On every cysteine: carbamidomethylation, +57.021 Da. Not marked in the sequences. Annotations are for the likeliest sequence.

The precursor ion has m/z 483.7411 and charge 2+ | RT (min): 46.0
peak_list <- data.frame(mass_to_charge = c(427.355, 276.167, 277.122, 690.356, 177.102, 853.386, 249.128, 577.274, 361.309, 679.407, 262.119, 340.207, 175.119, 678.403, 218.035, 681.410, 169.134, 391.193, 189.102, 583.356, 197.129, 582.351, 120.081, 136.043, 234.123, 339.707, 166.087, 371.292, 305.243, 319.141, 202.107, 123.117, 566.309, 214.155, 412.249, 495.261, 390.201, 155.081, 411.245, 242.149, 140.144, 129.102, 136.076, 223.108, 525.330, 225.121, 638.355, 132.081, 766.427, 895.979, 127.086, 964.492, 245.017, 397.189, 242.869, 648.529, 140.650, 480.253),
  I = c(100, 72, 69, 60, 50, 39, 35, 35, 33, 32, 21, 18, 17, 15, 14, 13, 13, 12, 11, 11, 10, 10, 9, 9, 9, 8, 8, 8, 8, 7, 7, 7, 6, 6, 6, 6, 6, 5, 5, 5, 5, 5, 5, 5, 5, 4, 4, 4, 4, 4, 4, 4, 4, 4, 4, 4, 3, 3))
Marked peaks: 175.12 y(1); 249.13 a(2); 276.17 y(2); 277.12 b(2); 390.20 b(3); 391.19 y(3); 577.27 y(4); 690.36 y(5); 853.39 y(6)
Best hit: LM[Dioxidation]IWDTR 90%
Modified residues: dioxidation on M2
Theoretical neutral mass: 965.4641 Da
Share of listed intensity explained: 39%
Bonds covered: 6 of 6
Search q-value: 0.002
Measured neutral mass: 965.468 Da
Residues the ladder does not order: none

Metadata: The specimen is from Homo sapiens. Enzymatic digestion was performed using trypsin. The peptide ions were fragmented by HCD; the mass spectrometer was Q Exactive.